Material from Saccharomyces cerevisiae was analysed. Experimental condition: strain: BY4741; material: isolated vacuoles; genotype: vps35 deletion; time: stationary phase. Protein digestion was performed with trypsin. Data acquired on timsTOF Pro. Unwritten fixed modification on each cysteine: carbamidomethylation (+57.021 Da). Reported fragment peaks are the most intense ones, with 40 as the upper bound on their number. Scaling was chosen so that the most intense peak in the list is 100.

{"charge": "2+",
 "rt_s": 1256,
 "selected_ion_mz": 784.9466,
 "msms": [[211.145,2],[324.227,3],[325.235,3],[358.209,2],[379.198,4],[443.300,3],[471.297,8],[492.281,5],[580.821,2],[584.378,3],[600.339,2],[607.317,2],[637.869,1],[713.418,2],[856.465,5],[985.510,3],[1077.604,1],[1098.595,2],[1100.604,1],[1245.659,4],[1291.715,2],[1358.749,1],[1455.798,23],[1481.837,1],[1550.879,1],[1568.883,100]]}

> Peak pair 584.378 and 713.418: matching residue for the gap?
That is a gap of 129.040, so it matches glutamate (E) (residue mass 129.043).

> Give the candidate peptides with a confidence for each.
IPLFIEGGHIITMK
Match probability: 99%

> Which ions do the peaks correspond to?
b2 211.15; b3 324.23; int(PLF) 358.21; y3 379.20; a4 443.30; b4 471.30; y4 492.28; b5 584.38; int(PLFIE) 600.34; b6 713.42; y8 856.47; y9 985.51; b10 1077.60; y10 1098.60; y11 1245.66; y12 1358.75; y13 1455.80; prec 1568.88

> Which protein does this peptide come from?
Glucosidase 2 subunit alpha (ROT2, P38138), residues 799 to 812.

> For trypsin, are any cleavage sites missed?
No missed cleavages.

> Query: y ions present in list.
y3, y4, y8, y9, y10, y11, y12 and y13.

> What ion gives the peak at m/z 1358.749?
The peak at m/z 1358.749 belongs to y12, i.e. the last 12 residues (LFIEGGHIITMK), charge 1+.